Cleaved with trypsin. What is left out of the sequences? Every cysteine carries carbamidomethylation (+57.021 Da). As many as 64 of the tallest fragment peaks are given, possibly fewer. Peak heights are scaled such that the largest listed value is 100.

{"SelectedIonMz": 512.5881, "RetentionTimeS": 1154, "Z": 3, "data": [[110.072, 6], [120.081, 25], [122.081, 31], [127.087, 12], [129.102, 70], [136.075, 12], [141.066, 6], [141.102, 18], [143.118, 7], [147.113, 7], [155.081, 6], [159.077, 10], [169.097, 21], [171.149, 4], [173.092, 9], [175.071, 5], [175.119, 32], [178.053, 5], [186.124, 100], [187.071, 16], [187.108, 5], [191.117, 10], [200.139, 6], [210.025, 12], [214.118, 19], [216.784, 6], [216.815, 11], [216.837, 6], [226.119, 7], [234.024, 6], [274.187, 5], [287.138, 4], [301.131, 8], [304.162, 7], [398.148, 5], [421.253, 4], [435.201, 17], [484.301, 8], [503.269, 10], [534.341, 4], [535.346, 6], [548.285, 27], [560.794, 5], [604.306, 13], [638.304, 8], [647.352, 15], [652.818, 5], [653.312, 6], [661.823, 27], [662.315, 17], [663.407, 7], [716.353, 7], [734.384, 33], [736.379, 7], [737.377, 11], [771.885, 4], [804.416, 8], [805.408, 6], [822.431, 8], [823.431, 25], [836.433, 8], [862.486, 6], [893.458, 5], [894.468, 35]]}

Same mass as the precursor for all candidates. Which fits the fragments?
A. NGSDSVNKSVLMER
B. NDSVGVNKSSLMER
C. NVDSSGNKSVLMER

Chosen: C (NVDSSGNKSVLMER). b and y ions matched to peaks: 7 for A, 5 for B and 11 for C.

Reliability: 99%
Identified fragments: 175.119 -> y(1) | 186.124 -> a(2) | 214.118 -> b(2) | 287.138 -> y(2)-17 | 304.162 -> y(2) | 435.201 -> y(3) | 548.285 -> y(4) | 560.794 -> y(10)^2+ | 604.306 -> y(11)^2+ | 647.352 -> y(5) | 652.818 -> y(12)-18^2+ | 653.312 -> y(12)-17^2+ | 661.823 -> y(12)^2+ | 734.384 -> y(6) | 862.486 -> y(7)